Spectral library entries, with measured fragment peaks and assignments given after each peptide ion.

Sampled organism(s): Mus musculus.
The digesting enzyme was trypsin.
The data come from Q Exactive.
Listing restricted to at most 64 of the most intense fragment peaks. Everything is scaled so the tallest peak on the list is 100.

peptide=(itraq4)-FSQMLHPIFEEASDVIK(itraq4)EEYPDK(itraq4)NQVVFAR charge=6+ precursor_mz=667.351
BEGIN PEAKS
[102.055,23] <immonium E>,
[110.071,57] <immonium H>,
[120.081,57] <immonium F>,
[136.076,61] <immonium Y>,
[145.109,29] <whole tag>,
[159.092,13],
[175.119,48] <y1>,
[183.149,51] <internal PI-CO>,
[211.144,30] <internal PI>,
[228.182,15],
[246.156,12] <y2>,
[259.093,11] <internal EE>,
[277.118,13] <internal FE>,
[283.140,10],
[291.215,33],
[301.199,26],
[348.236,10],
[358.212,13] <internal PIF>,
[376.196,13] <y3-NH3>,
[393.224,31] <y3>,
[402.247,19] <internal K(itraq4)E>,
[406.161,10] <internal FEE>,
[420.257,10],
[430.732,14],
[444.729,78] <b6++>,
[487.255,17] <internal PIFE>,
[492.293,51] <y4>,
[493.255,19] <b7++>,
[507.268,36] <b3>,
[531.290,14] <internal K(itraq4)EE>,
[535.801,56],
[545.269,19],
[549.798,54] <b8++>,
[553.334,79] <y8++>,
[591.363,18] <y5>,
[609.335,16],
[610.309,13],
[610.846,12] <y9++>,
[616.297,10] <internal PIFEE>,
[623.332,37] <b9++>,
[638.309,75] <b4>,
[644.375,15] <internal IK(itraq4)EE>,
[659.373,86] <y10++>,
[671.033,14] <y14+++>,
[671.368,20] <y14+++ isotope>,
[687.854,54] <b10++>,
[708.729,29] <y15+++>,
[719.422,12] <y6>,
[723.401,11] <a5>,
[727.386,12] <internal PDK(itraq4)NQ>,
[740.907,18] <y11++>,
[751.393,100] <b5>,
[752.382,62] <b11++>,
[780.094,12] <y17+++>,
[787.894,12] <b12++>,
[809.104,16] <y18+++>,
[833.463,16] <y7>,
[860.456,24] <a6>,
[870.440,14] <b6-H2O>,
[888.452,44] <b6>,
[888.924,11] <b14++>,
[961.568,11],
[1173.639,12],
[1189.658,14]
END PEAKS
Estimated probability: 0.99

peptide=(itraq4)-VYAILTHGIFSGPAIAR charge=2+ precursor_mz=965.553
BEGIN PEAKS
[101.672,2],
[104.576,2],
[108.091,2],
[120.081,3] <immonium F>,
[126.055,15],
[131.351,3],
[136.076,8] <immonium Y>,
[138.055,34],
[139.188,3],
[145.108,17] <whole tag>,
[149.376,3],
[153.348,3],
[163.479,3],
[164.920,6],
[168.065,11],
[175.119,13] <y1>,
[182.961,3],
[186.076,4],
[204.087,8],
[226.118,7],
[232.140,28],
[243.428,4],
[244.178,12] <b1>,
[287.219,5],
[291.214,6],
[292.130,4],
[303.281,4],
[333.188,13],
[359.205,20],
[364.195,5],
[402.249,7],
[407.242,7] <b2>,
[408.237,6],
[436.231,13],
[444.292,6],
[450.284,6] <a3>,
[452.263,29],
[456.762,4],
[462.247,8],
[472.288,10],
[478.278,35] <b3>,
[480.256,33],
[501.313,4],
[508.254,6],
[510.233,5],
[563.365,5] <a4>,
[565.347,10],
[591.366,7] <b4>,
[593.340,22],
[617.199,5],
[690.363,4],
[696.303,4],
[700.402,13],
[708.369,100],
[770.341,4],
[779.405,24],
[792.457,3],
[921.496,5],
[988.561,10] <y10>,
[1002.520,6],
[1125.617,11] <y11>,
[1226.660,8] <y12>,
[1339.745,5] <y13>
END PEAKS
Estimated probability: 0.99

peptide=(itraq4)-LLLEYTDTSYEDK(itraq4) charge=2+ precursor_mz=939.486
BEGIN PEAKS
[100.888,2],
[104.778,2],
[110.071,3],
[118.034,3],
[120.081,5],
[121.797,4],
[136.075,12] <immonium Y>,
[145.108,54] <whole tag>,
[145.114,7],
[147.511,3],
[147.518,3],
[157.168,3],
[163.106,3],
[175.119,11],
[188.418,3],
[199.180,5] <internal LL-CO>,
[202.015,4],
[216.182,6],
[227.175,8] <internal LL>,
[228.183,7],
[230.198,20] <a1>,
[244.176,5],
[246.193,5],
[258.108,4],
[258.193,42] <b1>,
[274.149,4],
[290.212,5],
[291.214,100] <y1>,
[309.914,4],
[343.282,8] <a2>,
[345.227,4],
[362.251,9],
[371.277,36] <b2>,
[372.151,4],
[376.421,4],
[389.217,5] <y2-NH3>,
[402.247,6],
[406.242,31] <y2>,
[429.496,4],
[430.242,5],
[456.365,11] <a3>,
[475.336,5],
[484.361,21] <b3>,
[499.337,5],
[500.893,5],
[517.274,8] <y3-H2O>,
[535.286,13] <y3>,
[585.410,6] <a4>,
[588.421,8],
[613.403,23] <b4>,
[698.344,22] <y4>,
[785.383,10] <y5>,
[886.427,13] <y6>,
[965.521,4],
[1001.458,8] <y7>,
[1029.503,5],
[1102.500,7] <y8>,
[1238.508,4],
[1310.188,5],
[1744.003,4]
END PEAKS
Estimated probability: 0.99